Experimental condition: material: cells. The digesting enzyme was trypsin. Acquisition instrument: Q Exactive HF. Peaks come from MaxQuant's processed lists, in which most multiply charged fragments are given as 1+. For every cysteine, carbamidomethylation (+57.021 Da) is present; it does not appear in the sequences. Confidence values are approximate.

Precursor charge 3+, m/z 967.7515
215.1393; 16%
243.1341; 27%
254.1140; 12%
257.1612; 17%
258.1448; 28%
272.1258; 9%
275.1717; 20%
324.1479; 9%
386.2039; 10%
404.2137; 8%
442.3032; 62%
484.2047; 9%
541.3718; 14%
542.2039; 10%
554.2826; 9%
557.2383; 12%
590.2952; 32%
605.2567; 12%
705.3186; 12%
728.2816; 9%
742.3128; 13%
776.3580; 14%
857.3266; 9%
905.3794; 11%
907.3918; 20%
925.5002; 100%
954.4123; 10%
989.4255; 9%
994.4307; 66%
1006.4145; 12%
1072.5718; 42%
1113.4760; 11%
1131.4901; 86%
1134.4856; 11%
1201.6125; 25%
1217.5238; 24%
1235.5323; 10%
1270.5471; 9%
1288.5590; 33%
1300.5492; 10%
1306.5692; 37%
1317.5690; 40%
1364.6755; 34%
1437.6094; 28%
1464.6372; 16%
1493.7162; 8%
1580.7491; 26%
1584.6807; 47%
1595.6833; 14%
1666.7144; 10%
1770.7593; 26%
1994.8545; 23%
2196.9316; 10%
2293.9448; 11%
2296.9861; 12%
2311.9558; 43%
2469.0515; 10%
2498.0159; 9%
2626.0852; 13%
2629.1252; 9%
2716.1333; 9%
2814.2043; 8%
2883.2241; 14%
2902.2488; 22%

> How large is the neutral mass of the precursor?
Result 2900.233 Da; calc: (m/z − 1.00728) × 3.

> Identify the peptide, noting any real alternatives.
SPSFADHYTQTAMFWHSMADWEQK (0.99)

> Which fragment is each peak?
m/z 1131.49: y9
m/z 994.43: y8
m/z 1584.68: b14
m/z 2311.96: b20
m/z 1317.57: y10
m/z 1306.57: b12
m/z 1288.56: b12-H2O
m/z 590.30: y4
m/z 258.14: y2-NH3
m/z 1437.61: b13
m/z 1770.76: b15
m/z 1217.52: b11-H2O
m/z 1994.85: b17
m/z 907.39: y7
m/z 275.17: y2
m/z 257.16: y2-H2O
m/z 1464.64: y11
m/z 776.36: y6
m/z 1595.68: y12
m/z 742.31: b7
m/z 705.32: y5
m/z 557.24: y9-H2O 2+
m/z 605.26: b6
m/z 2296.99: y18
m/z 254.11: b3-H2O
m/z 905.38: b8
m/z 2293.94: b20-H2O
m/z 1134.49: b10
m/z 1113.48: y9-H2O
m/z 386.20: y3-H2O
m/z 954.41: b16 2+
m/z 1235.53: b11
m/z 1300.55: y10-NH3
m/z 2196.93: b19
m/z 1666.71: y13
m/z 272.13: b3
m/z 324.15: WH internal
m/z 2498.02: b21
m/z 2814.20: y23
m/z 404.21: y3

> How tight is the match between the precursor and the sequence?
The computed m/z is 967.7514; the error is therefore +0.1 ppm.

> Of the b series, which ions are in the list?
b3, b6, b7, b8, b10, b11, b12, b13, b14, b15, b16, b17, b19, b20 and b21.